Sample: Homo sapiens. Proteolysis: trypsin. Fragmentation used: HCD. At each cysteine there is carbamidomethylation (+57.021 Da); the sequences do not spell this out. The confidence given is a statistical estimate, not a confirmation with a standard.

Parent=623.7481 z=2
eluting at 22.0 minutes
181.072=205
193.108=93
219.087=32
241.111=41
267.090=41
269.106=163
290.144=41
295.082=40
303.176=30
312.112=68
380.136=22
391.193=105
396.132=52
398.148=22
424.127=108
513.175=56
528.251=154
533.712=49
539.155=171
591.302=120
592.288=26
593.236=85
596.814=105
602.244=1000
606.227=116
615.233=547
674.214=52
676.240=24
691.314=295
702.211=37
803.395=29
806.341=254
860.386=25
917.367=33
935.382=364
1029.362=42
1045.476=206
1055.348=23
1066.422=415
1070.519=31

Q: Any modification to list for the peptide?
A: Yes, report carbamylation on the N-terminus.

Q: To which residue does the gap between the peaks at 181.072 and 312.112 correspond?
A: Gap 131.040: methionine (M), residue mass 131.040.

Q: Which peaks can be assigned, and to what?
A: 181.072 -> b1; 290.144 -> y2; 312.112 -> b2; 391.193 -> y3; 528.251 -> y4; 533.712 -> y8++; 615.233 -> precursor-NH3++; 691.314 -> y5; 806.341 -> y6; 917.367 -> y7-H2O; 935.382 -> y7; 1066.422 -> y8

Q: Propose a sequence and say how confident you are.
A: (+43.01)-HMEDYHTDR (confidence 0.99)

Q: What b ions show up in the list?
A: b1 and b2.

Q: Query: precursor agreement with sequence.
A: Taking 623.7489 as the calculated m/z, the error equals -1.3 ppm.